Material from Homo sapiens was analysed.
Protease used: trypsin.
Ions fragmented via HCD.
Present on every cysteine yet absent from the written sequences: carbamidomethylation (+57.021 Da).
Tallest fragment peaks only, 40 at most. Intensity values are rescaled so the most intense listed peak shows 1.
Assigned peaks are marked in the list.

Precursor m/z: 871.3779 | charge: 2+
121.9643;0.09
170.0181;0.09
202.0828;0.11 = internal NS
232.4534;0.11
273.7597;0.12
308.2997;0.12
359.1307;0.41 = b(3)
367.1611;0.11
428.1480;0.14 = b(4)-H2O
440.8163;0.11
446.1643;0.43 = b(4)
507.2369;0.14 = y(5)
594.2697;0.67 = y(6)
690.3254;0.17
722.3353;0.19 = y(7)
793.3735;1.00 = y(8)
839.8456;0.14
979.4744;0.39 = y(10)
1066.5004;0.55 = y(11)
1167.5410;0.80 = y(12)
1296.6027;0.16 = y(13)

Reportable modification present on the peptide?
Yes, namely carbamylation on the N-terminus.

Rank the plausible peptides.
(carb)-SNNSETSSVAQSGSESK (99%)

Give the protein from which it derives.
RanBP2-like and GRIP domain-containing protein 3 (RGPD3, A6NKT7), residues 1580 to 1596; number of other genes with the same peptide: 4.